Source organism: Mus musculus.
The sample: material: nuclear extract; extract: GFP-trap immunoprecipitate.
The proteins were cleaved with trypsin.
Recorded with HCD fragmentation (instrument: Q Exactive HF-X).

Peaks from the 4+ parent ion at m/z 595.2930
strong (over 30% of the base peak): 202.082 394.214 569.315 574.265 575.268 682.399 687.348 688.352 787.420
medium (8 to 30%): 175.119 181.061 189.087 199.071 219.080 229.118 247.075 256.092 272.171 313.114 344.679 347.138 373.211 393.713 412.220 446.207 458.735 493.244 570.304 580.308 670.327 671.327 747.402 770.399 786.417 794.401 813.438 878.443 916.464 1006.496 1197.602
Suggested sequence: STMDASVVFKDPTGEMLGTVHR (confidence 0.90)
Modifications: none
Calculated monoisotopic mass: 2377.1406 Da
Error: +1.0 ppm
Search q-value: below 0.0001
Protein: Homologous recombination OB-fold protein (Hrob, Q32P12)
Location: 473-494
Taxon: Mus musculus
Residues the ladder does not order: S1-T2, M3-V8, F9-D11, P12-E15, G18-H21
Ion assignments: {"y1": 175.119, "b2": 189.087, "y5": 569.315, "y6": 682.399, "y14 2+": 794.401, "y7": 813.438, "y11": 1197.602}
Likely interfering peptide: SPQVPAAQQMLNFPEK/3 at m/z 595.64, with y3 373.211, b4 412.220, b6 580.308, y6 747.402, y7 878.443, y8 1006.496